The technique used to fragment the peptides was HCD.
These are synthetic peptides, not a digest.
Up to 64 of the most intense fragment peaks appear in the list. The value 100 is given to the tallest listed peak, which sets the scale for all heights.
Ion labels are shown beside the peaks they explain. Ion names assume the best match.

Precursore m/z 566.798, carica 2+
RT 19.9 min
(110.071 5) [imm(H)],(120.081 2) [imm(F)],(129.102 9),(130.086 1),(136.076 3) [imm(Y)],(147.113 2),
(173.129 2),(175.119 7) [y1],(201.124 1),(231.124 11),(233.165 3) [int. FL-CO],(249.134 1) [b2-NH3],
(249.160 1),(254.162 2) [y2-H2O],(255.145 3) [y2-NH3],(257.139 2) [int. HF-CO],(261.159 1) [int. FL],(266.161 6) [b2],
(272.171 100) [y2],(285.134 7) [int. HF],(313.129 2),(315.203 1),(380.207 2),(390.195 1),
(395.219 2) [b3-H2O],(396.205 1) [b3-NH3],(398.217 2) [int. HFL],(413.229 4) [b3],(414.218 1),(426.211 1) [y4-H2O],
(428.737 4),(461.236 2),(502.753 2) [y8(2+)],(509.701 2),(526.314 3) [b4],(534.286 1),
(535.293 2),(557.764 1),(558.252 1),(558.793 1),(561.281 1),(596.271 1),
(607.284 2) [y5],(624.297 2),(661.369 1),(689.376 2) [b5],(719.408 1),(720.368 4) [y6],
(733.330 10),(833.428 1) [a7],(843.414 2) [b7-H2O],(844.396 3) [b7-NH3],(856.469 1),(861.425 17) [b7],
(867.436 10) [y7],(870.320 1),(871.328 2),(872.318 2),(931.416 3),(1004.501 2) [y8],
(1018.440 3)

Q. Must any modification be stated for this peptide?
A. No modifications to list.

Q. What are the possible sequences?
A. KHFLYGDPR (0.99)
Apparently also in the isolation window: YLHFEKPAK, 2+, precursor 566.81. Ions: y1 147.113, y3 315.203, b4 561.281, y6 719.408, y7 856.469